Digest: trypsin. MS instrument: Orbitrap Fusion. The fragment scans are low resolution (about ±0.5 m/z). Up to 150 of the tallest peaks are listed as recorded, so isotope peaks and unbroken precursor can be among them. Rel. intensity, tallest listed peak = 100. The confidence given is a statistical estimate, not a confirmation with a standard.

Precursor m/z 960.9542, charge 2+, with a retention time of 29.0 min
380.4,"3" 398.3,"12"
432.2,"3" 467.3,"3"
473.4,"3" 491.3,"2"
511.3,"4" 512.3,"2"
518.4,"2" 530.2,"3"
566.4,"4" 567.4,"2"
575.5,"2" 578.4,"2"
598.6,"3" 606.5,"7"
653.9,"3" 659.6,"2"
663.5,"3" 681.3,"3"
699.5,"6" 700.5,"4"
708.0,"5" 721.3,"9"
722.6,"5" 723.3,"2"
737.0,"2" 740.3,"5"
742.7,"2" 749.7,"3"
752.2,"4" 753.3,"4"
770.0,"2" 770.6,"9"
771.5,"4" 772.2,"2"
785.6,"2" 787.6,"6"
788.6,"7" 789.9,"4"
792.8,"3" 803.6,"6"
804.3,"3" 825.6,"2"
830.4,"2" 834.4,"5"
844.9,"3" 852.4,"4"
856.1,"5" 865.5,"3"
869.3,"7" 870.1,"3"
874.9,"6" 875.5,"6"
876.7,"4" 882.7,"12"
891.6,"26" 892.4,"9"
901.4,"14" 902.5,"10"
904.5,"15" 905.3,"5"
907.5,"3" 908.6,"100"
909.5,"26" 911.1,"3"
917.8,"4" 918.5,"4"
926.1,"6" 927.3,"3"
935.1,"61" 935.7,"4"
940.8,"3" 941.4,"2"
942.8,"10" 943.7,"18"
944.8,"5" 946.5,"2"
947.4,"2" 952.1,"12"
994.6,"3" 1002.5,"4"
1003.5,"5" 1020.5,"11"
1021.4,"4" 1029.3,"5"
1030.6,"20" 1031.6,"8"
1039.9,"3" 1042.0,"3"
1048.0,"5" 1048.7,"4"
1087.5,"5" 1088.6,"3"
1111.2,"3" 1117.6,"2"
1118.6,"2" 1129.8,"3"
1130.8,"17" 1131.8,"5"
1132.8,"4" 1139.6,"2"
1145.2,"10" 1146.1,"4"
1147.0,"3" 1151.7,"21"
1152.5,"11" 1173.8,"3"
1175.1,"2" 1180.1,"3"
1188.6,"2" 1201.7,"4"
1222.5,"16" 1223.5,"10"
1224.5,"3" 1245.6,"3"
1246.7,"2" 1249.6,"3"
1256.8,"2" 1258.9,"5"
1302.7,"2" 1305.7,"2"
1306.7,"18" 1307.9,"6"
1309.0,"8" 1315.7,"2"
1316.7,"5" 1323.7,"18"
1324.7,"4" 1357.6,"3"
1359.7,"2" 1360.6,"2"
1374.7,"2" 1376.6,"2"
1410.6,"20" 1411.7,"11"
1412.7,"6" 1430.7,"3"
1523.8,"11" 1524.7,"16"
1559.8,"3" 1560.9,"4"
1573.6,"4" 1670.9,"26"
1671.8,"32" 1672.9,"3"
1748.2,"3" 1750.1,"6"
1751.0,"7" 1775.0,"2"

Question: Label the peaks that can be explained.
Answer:
380.4 b3-18
398.3 b3
491.3 y4
511.3 b4
606.5 y5
699.5 b6
721.3 y6
770.6 b7
771.5 b7 M+1
834.4 y7
891.6 y8
892.4 y8 M+1
901.4 b8
902.5 b8 M+1
904.5 y16^2+
952.1 precursor-18^2+
1003.5 y9-17
1020.5 y9
1021.4 y9 M+1
1030.6 b9
1031.6 b9 M+1
1087.5 b10
1088.6 b10 M+1
1151.7 y10
1152.5 y10 M+1
1222.5 y11
1223.5 y11 M+1
1305.7 y12-18
1306.7 y12-17
1315.7 b12
1323.7 y12
1324.7 y12 M+1
1410.6 y13
1411.7 y13 M+1
1430.7 b13
1523.8 y14
1559.8 b14
1670.9 y15
1671.8 y15 M+1
1775.0 b16

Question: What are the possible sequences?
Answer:
* IHFLSTAMEGLDDEQSK 99%

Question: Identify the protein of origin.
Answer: Transcriptional regulator (B2M23_03025, A0AAC9QRW5), residues 77 to 93.

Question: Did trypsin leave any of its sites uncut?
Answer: Count: 0.

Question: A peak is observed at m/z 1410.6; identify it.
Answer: m/z 1410.6 represents y13, namely the last 13 residues (STAMEGLDDEQSK), charge 1+.